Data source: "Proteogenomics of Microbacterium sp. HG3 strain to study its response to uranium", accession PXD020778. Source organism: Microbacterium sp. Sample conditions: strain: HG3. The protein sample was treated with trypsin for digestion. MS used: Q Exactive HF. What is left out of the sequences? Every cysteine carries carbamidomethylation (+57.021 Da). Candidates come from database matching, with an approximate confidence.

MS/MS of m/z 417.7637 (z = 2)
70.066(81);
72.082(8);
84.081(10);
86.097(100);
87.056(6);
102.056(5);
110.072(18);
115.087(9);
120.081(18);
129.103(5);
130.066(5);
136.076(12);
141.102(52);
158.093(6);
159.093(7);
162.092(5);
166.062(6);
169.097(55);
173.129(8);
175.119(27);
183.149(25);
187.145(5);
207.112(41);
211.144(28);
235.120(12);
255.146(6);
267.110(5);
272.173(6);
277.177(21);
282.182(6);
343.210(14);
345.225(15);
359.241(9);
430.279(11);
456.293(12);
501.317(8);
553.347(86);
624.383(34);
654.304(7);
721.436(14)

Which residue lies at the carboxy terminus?
Residue: arginine (R).

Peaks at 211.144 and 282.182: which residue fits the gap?
They sit 71.038 apart, and that matches alanine (A) (residue mass 71.037).

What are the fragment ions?
175.119 y1, 272.173 y2, 343.210 y3, 456.293 y4, 553.347 y5, 277.177 y5(2+), 624.383 y6, 721.436 y7, 211.144 b2, 282.182 b3, 158.093 y1-NH3, 255.146 y2-NH3, 183.149 a2, 141.102 internal-PA-CO, 169.097 internal-PA, 70.066 imm. P, 86.097 imm. L/I

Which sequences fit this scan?
IPAPLAPR
Estimated confidence: 0.99
Lower-ranked matches: -

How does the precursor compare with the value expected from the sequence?
Compared with the calculated m/z (417.7634), the error amounts to +0.6 ppm.

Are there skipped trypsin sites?
The peptide contains none.

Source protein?
Thiamine pyrophosphate-binding protein (PWF71_05010, A0AAJ6APZ0, Microbacterium maritypicum), residues 173 to 180 (shared; other genes: 2).